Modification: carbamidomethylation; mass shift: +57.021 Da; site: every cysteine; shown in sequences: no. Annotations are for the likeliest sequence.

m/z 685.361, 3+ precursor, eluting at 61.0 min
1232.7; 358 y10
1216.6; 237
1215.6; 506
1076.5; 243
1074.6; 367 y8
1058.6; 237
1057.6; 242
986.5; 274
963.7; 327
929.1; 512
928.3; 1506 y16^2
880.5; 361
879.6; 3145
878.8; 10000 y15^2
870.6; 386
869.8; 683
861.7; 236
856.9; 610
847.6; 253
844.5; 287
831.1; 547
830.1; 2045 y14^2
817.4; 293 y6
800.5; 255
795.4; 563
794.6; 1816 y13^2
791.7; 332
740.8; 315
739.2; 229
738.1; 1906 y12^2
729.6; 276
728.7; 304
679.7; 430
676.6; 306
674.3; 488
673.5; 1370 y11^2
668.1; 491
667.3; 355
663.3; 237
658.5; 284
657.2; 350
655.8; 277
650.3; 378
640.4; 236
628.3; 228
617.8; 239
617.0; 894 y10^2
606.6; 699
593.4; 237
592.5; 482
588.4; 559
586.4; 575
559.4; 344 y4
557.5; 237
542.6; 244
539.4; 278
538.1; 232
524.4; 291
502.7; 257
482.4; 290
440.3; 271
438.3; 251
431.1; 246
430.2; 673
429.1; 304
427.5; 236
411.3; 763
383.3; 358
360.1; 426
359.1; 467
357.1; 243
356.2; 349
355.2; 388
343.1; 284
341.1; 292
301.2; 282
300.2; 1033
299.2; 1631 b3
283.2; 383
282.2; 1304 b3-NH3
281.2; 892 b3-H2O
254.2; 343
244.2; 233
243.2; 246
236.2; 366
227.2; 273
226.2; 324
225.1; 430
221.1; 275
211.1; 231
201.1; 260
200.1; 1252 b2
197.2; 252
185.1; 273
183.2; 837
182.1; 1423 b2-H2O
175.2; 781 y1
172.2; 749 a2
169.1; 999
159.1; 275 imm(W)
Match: QAVPALELGTAWEEVRER
Match confidence: 0.99
Alternatives: n/a
Modifications: none | Formula: C90H144N26O29 | Precursor neutral mass: 2053.061 Da

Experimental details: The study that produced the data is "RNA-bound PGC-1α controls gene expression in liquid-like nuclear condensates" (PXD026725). The sample derives from Mus musculus. enzyme=trypsin. Fragment tolerance: 0.5 m/z.